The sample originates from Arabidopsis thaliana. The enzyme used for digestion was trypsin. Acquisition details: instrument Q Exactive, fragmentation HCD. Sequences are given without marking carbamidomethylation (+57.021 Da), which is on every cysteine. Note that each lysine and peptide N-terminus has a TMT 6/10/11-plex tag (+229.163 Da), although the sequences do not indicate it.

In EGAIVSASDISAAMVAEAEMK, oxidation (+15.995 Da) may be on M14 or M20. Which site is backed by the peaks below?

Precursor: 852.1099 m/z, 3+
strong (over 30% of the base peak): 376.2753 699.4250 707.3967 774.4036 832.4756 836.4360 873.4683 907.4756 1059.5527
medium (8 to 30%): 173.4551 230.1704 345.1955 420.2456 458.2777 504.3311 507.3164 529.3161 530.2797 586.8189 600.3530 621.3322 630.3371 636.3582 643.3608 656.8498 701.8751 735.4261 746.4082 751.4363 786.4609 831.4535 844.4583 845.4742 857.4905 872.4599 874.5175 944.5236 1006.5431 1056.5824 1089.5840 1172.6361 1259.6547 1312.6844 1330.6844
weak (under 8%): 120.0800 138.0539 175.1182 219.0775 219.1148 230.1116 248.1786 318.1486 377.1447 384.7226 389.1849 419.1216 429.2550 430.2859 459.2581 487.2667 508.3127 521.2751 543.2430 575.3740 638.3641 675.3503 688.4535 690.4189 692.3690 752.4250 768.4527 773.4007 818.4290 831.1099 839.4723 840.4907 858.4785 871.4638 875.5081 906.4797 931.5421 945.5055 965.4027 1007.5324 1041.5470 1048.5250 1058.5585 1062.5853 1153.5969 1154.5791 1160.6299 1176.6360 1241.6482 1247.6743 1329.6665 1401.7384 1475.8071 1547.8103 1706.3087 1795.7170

The site is M14: EGAIVSASDISAAM[Oxidation]VAEAEMK. Fits M14, not M20: y4 at 707.3967, y5 at 836.4360 and y6 at 907.4756.

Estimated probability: 99%
What each peak is: 1059.5527 [b9], 907.4756 [y6], 376.2753 [y1], 699.4250 [b5], 707.3967 [y4], 836.4360 [y5], 507.3164 [y2], 230.1704 [whole tag], 636.3582 [y3], 600.3530 [b4], 1006.5431 [y7], 1172.6361 [b10], 786.4609 [b6], 857.4905 [b7], 1089.5840 [y8-CH4SO], 1312.6844 [b12-H2O], 944.5236 [b8], 1259.6547 [b11], 345.1955 [y4-H2O 2+], 487.2667 [b3], 1401.7384 [b13], 818.4290 [y5-H2O], 1241.6482 [b11-H2O], 230.1116 [internal SAA], 1041.5470 [b9-H2O], 318.1486 [internal AM[Oxidation]V], 768.4527 [b6-H2O], 389.1849 [internal AAM[Oxidation]V], 839.4723 [b7-H2O]